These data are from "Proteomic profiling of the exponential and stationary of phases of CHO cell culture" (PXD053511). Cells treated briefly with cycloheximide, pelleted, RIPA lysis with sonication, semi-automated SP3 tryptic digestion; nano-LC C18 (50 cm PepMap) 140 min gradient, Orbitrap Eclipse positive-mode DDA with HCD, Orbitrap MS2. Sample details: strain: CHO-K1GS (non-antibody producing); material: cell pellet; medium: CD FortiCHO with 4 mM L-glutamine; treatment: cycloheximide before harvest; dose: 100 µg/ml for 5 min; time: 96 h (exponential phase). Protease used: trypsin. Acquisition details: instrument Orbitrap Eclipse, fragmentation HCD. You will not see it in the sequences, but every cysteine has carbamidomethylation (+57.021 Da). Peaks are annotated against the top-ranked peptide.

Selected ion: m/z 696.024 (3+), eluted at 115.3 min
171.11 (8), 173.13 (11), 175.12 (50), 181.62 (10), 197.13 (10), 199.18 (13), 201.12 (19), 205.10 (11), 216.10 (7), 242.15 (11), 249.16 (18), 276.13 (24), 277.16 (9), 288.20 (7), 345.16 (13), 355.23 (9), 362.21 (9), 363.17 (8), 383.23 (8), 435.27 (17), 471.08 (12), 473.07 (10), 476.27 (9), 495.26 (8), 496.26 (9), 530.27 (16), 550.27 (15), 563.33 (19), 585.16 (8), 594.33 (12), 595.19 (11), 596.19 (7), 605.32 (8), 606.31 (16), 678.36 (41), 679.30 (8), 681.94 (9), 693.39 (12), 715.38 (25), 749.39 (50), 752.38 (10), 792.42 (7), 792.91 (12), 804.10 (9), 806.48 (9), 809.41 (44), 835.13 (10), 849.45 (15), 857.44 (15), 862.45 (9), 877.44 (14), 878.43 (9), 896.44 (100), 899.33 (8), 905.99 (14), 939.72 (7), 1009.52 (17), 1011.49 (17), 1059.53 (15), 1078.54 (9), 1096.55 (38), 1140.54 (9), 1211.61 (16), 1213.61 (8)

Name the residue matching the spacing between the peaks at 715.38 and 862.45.
With a residue mass of 147.07, phenylalanine (F) matches the gap of 147.07.

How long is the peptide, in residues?
Length: 18 residues.

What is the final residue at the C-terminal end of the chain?
Residue: lysine (K).

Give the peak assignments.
[(476.27, "y4"), (605.32, "y5"), (752.38, "y6"), (809.41, "y7"), (896.44, "y8"), (1009.52, "y9"), (1096.55, "y10"), (242.15, "b2"), (355.23, "b3"), (715.38, "b6"), (862.45, "b7"), (878.43, "y8-H2O"), (496.26, "y9-H2O++"), (1078.54, "y10-H2O"), (1059.53, "b9-H2O"), (345.16, "int(FQS-H2O)"), (363.17, "int(FQS)")]

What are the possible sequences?
QLLCTVFQSLSGFESELK, 98%

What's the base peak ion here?
At m/z 896.44: y8, corresponding to the last 8 residues (SGFESELK), charge 1+.